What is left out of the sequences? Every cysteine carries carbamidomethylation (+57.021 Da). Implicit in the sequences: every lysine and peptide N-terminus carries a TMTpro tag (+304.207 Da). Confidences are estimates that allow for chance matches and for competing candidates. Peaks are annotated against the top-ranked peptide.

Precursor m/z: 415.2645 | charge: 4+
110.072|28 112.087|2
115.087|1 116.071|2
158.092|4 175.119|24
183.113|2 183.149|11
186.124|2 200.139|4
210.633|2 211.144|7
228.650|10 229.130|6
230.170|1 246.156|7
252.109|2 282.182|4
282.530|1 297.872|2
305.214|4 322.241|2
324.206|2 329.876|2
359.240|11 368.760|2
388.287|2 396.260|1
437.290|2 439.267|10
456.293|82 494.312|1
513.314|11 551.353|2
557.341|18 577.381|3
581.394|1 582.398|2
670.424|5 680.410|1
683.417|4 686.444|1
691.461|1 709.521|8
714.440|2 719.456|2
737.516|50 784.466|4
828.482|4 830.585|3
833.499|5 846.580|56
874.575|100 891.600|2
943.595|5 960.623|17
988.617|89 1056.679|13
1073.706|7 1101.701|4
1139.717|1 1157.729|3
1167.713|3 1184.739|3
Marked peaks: 175.119 (y1 +R), 246.156 (y2 +A), 359.240 (y3 +L), 456.293 (y4 +P), 228.650 (y4 2+), 557.341 (y5 +T), 670.424 (y6 +L), 784.466 (y7 +N), 737.516 (b1 +K), 874.575 (b2 +H), 988.617 (b3 +N), 1101.701 (b4 +L), 551.353 (b4 2+), 158.092 (y1-NH3), 229.130 (y2-NH3), 439.267 (y4-NH3), 1184.739 (b5-H2O), 709.521 (a1), 846.580 (a2), 960.623 (a3), 1073.706 (a4), 183.149 (int. PL-CO), 211.144 (int. PL), 252.109 (int. HN), 282.182 (int. PLA), 110.072 (H immonium), 112.087 (R-NH3 immonium), 305.214 (intact tag)
What it could be:
1) KHNLTPLAR (very high)
Modifications: only the fixed ones
Chemical formula: C62[13C]14H130N18[15N]4O18
Share of listed intensity explained: 85%
Bond coverage: 8 of 8
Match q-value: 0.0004
From protein: 3-ketoacyl-CoA thiolase, mitochondrial (ACAA2, A0A9F2QY39)
Location: 270-278
Neutral mass: 1657.029 Da

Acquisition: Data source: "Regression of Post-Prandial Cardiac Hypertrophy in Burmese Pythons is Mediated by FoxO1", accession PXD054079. Taxon: Python bivittatus. Peptides were produced with trypsin as the protease. The experiment used Q Exactive HF-X as its mass spectrometer. Where isotope peaks gave a fragment's charge, it was converted to its singly charged m/z.